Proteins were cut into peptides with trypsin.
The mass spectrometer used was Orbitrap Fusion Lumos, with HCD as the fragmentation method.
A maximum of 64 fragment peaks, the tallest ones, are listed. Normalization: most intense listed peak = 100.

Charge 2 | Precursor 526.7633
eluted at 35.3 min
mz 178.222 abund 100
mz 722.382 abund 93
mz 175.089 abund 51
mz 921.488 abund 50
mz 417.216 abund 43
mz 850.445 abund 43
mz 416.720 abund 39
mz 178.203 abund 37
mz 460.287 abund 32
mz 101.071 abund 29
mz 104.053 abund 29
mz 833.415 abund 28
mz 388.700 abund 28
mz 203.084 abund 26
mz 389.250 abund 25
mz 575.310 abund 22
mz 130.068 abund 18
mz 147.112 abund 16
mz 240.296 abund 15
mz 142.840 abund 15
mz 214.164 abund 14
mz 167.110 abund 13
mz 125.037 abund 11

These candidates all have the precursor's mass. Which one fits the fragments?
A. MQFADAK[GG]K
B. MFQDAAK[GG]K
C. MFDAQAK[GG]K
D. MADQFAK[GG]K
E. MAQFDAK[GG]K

Pick E, MAQFDAK[GG]K. Matched b and y fragment ions: 5 for A, 4 for B, 4 for C, 6 for D and 8 for E.

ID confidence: high
Fragment ions: 101.071 = Imm-Q; 104.053 = Imm-M; 147.112 = y1; 175.089 = a2; 203.084 = b2; 389.250 = y2; 416.720 = y6-H2O++; 460.287 = y3; 575.310 = y4; 722.382 = y5; 833.415 = y6-NH3; 850.445 = y6; 921.488 = y7